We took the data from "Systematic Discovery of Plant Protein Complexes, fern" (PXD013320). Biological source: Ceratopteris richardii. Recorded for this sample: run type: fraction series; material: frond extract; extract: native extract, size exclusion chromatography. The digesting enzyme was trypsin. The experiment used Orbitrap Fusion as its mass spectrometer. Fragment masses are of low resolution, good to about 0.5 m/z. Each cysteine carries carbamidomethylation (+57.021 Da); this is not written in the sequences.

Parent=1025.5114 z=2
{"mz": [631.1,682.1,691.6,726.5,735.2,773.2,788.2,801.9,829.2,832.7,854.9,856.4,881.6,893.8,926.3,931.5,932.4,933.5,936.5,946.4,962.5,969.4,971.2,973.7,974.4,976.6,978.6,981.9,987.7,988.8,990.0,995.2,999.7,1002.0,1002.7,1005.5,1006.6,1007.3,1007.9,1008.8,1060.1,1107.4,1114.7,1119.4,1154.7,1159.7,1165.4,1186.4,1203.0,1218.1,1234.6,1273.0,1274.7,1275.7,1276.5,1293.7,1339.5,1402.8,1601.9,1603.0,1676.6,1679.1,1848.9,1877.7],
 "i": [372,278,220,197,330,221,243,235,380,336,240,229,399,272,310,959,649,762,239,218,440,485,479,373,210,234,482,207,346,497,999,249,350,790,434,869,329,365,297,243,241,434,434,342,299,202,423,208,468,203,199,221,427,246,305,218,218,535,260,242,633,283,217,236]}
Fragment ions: [(735.2, "y(7)"), (931.5, "y(9)"), (1274.7, "y(12)"), (1402.8, "y(13)"), (773.2, "y(15)^2"), (1601.9, "y(16)"), (801.9, "y(16)^2"), (1119.4, "b(11)"), (974.4, "b(10)-17"), (932.4, "y(9) M+1"), (1275.7, "y(12) M+1"), (1603.0, "y(16) M+1")]
Candidate: SVMMGAAQNTKPVTMELGGK
Assignment confidence: 90%
Modified residues: none
Formula: C85H148N24O28S3
Theoretical neutral mass: 2049.0057 Da
Mass error: +1.2 ppm
Intensity explained: 20%
Protein match: Aldehyde dehydrogenase domain-containing protein (KP509_30G019200, A0A8T2R251)
Protein positions: 248-267
Taxon: Ceratopteris richardii
Neutral mass: 2049.008 Da
Order not fixed by the main ion series: S1-M4, N9-K11, P12-V13, T14-K20